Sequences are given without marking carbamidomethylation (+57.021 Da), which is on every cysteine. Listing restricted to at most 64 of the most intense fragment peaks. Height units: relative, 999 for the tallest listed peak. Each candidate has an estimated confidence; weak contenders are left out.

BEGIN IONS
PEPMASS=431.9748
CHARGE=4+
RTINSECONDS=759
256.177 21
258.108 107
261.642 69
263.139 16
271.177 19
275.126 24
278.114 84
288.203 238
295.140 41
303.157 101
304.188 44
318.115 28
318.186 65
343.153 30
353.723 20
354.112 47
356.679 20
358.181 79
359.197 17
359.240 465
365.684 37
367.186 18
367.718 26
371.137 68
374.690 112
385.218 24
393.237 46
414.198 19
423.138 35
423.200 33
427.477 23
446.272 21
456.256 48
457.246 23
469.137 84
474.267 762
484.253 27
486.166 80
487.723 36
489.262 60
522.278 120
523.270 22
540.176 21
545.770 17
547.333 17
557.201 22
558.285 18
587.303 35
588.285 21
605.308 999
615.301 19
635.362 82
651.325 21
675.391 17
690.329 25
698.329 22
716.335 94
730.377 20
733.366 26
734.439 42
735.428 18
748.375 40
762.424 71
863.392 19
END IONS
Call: VRHELVQDPEHHTK 99%
Modifications: none; Chemical formula: C74H117N25O23; Matched intensity: 18%; Bonds covered: 9 of 13; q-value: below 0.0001
Fragment annotation: b2 at 256.177 | b4++ at 261.642 | b5++ at 318.186 | y6-H2O++ at 365.684 | b6++ at 367.718 | y6++ at 374.690 | y3 at 385.218 | b3 at 393.237 | y7-H2O++ at 423.200 | precursor-H2O++++ at 427.477 | y8-NH3++ at 487.723 | b8++ at 489.262 | b4 at 522.278 | y9++ at 545.770 | b5 at 635.362 | y5 at 651.325 | b6 at 734.439 | y6 at 748.375 | y7 at 863.392
Another precursor seems to contribute: EQMDALR (2+), giving b2 at 258.108 | y2 at 288.203 | y3 at 359.240 | y4 at 474.267 | y5 at 605.308 | y6 at 733.366

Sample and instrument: The sample analysed here came from Myxococcus xanthus. Sample details: material: cells; treatment: biotin 100 µM and cephalexin 35 µg/ml; time: 4 h; medium: 1% CTT liquid medium; extract: streptavidin enrichment of biotinylated proteins, on-bead tryptic digest. Proteolysis was carried out with trypsin. Instrument and fragmentation method: Orbitrap Exploris 480, HCD.